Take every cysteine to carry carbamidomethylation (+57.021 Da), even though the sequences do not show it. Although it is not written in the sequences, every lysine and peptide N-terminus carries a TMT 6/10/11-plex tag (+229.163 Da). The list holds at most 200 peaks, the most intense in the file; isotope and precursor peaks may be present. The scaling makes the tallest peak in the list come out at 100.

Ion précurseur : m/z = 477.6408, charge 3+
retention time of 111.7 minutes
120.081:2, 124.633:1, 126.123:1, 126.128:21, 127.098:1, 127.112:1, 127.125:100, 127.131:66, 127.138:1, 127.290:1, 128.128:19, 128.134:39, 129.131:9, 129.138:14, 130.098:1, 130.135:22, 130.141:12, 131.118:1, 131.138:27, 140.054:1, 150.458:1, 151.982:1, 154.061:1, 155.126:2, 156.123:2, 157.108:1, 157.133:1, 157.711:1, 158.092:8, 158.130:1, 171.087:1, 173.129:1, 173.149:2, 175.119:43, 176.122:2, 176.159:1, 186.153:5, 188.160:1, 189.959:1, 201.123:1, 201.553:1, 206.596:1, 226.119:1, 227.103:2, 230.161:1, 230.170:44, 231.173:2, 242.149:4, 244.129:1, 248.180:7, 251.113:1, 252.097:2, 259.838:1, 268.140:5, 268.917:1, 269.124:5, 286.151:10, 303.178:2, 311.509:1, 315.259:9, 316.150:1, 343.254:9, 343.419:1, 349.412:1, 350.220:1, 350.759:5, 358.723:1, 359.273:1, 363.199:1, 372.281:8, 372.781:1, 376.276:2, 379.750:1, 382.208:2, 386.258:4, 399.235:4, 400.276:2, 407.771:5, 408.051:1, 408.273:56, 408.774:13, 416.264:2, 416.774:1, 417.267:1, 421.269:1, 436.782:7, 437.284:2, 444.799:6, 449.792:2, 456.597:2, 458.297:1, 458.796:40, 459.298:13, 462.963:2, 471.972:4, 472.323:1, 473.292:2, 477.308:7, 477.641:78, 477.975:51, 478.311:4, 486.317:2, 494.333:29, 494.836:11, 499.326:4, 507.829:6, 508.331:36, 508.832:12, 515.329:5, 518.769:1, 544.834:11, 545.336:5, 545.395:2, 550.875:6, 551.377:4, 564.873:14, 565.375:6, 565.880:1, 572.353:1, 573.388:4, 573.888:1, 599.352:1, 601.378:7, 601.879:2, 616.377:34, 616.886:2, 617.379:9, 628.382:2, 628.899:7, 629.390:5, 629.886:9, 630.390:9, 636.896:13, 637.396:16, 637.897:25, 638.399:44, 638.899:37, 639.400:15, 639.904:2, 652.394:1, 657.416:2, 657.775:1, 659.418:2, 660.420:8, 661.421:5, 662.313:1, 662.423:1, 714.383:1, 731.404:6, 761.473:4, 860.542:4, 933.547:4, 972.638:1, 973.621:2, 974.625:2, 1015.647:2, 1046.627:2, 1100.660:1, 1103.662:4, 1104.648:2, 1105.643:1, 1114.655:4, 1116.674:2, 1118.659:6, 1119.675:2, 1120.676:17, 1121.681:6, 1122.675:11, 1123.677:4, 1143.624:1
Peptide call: IKDTVLQR
Estimated probability: 99%
Modified residues: only the fixed ones; Formula: C58[13C]8H117N15[15N]2O17; Monoisotopic mass: 1429.9022 Da; Protein match: Trifunctional purine biosynthetic protein adenosine-3 (GART, P22102); Residues: 250-257; Protein's organism: Homo sapiens; Residues the ladder does not order: none
Fragment assignments:
175.12  y1
303.18  y2
416.26  y3
515.33  y4
616.38  y5
731.40  y6
544.83  y7²⁺
343.25  b1
350.76  b2²⁺
408.27  b3²⁺
458.80  b4²⁺
1015.65  b5
508.33  b5²⁺
564.87  b6²⁺
628.90  b7²⁺
157.11  y1-H2O
158.09  y1-NH3
286.15  y2-NH3
399.24  y3-NH3
599.35  y5-NH3
714.38  y6-NH3
449.79  b4-H2O²⁺
499.33  b5-H2O²⁺
315.26  a1
477.64  p³⁺
173.13  internal TV-CO
201.12  internal TV
242.15  internal LQ
316.15  internal DTV
473.29  internal KD
230.17  intact tag
126.12  reporter ion
126.13  reporter ion
127.13  reporter ion
127.13  reporter ion
127.14  reporter ion
128.13  reporter ion
128.13  reporter ion
129.13  reporter ion
129.14  reporter ion
130.14  reporter ion
130.14  reporter ion
131.14  reporter ion
176.12  y1+i
231.17  intact tag+i
408.77  b3²⁺+i
459.30  b4²⁺+i
477.98  p³⁺+i
478.31  p³⁺+2i
508.83  b5²⁺+i
545.34  y7²⁺+i
565.38  b6²⁺+i
565.88  b6²⁺+2i
617.38  y5+i

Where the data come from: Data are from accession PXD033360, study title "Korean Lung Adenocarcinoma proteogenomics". Sample species: Homo sapiens. Sample conditions: material: lung tissue; clinical group: never-smoker lung adenocarcinoma without EGFR or ALK alteration; extract: tryptic peptides, high-pH reversed-phase fraction, global proteome; fraction: 19. For digestion, trypsin was used. The peptide ions were fragmented by HCD; the mass spectrometer was Q Exactive.